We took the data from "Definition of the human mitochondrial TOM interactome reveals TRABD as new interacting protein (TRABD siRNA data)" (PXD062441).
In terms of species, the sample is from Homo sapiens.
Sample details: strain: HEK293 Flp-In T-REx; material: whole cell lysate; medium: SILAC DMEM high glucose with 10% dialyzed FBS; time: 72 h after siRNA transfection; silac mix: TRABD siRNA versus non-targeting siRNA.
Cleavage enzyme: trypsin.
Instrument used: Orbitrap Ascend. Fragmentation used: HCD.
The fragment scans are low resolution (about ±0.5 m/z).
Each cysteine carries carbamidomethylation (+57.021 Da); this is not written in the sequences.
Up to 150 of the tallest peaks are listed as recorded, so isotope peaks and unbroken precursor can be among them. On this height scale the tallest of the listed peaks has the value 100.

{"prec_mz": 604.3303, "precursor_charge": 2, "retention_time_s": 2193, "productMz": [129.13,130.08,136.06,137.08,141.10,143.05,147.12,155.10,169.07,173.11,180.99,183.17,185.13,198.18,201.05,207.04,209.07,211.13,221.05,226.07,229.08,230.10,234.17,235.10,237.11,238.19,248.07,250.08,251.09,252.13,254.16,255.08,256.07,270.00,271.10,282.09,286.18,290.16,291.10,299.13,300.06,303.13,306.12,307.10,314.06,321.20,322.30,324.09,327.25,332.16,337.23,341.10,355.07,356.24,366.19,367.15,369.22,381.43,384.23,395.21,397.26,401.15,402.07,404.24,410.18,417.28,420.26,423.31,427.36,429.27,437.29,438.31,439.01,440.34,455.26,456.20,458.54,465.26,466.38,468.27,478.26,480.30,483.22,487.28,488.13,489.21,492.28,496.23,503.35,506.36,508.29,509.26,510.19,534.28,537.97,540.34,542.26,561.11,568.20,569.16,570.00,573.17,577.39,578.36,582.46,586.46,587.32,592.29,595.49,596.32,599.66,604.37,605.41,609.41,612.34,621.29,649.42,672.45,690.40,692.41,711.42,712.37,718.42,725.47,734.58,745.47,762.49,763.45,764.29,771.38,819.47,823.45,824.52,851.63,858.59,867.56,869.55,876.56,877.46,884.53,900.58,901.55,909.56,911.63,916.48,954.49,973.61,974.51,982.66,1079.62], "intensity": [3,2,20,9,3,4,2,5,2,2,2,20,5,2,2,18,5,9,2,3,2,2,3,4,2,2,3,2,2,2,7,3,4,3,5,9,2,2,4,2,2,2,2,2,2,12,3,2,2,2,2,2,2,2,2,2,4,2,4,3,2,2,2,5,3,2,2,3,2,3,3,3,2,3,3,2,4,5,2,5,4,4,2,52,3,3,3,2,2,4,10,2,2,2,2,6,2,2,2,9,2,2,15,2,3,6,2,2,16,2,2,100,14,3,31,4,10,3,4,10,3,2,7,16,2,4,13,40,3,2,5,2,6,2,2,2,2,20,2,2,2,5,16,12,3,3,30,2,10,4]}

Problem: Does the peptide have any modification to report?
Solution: Yes, this peptide carries a heavy SILAC label on K11.

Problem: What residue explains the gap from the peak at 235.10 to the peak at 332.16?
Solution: With a residue mass of 97.05, proline (P) matches the gap of 97.06.

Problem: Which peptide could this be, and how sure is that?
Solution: AYPLADAHLTK(+8)
ID confidence: near certain, 99%
Other contenders: none in contention

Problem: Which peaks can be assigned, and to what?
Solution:
* 136.06 = immonium Y
* 155.10 = y1
* 207.04 = a2
* 235.10 = b2
* 256.07 = y2
* 332.16 = b3
* 369.22 = y3
* 417.28 = a4
* 427.36 = b4-H2O
* 487.28 = y9^2
* 506.36 = y4
* 577.39 = y5
* 578.36 = y5 13C
* 595.49 = precursor-H2O^2
* 692.41 = y6
* 745.47 = y7-H2O
* 763.45 = y7
* 764.29 = y7 13C
* 876.56 = y8
* 877.46 = y8 13C
* 973.61 = y9
* 974.51 = y9 13C

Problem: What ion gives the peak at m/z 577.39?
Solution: The ion y5 accounts for m/z 577.39: the last 5 residues (AHLTK), charge 1+.

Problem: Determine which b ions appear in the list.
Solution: b2 and b3.

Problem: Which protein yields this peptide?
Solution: NHP2-like protein 1 (SNU13, P55769), residues 10 to 20.